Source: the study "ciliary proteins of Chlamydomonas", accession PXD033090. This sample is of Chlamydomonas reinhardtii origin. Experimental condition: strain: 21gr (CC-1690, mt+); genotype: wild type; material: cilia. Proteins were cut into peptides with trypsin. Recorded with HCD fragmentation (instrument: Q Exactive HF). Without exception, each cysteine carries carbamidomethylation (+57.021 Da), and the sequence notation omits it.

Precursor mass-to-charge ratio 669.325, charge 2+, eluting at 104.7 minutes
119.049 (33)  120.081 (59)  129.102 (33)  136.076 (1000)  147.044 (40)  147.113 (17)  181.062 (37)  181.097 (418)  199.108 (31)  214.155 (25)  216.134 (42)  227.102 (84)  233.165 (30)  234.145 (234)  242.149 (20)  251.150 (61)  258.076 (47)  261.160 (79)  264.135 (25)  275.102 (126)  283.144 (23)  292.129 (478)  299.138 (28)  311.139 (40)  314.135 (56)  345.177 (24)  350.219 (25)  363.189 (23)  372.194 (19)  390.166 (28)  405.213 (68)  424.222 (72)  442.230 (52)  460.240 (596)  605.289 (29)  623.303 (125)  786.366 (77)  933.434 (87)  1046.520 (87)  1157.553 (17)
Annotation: imm(F) = 120.081; y1-H2O = 129.102; imm(Y) = 136.076; y1 = 147.113; PE-CO internal = 199.108; QL-CO internal = 214.155; y2-H2O = 216.134; PE internal = 227.102; LF-CO internal = 233.165; y2 = 234.145; QL internal = 242.149; LF internal = 261.160; a2 = 264.135; b2-NH3 = 275.102; FY-CO internal = 283.144; b2 = 292.129; FY internal = 311.139; PES internal = 314.135; y3-H2O = 345.177; y3 = 363.189; YPE internal = 390.166; b3 = 405.213; LFY internal = 424.222; y4-H2O = 442.230; y4 = 460.240; y5-H2O = 605.289; y5 = 623.303; y6 = 786.366; y7 = 933.434; y8 = 1046.520; y9-NH3 = 1157.553
Ranked matches: {"YQLFYYPESK": 0.99}
Elemental formula: C66H88N12O18; Calculated monoisotopic mass: 1336.6340 Da; Matched intensity: 84%; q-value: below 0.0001; Protein's organism: Chlamydomonas reinhardtii; Order not fixed by the main ion series: Y1-Q2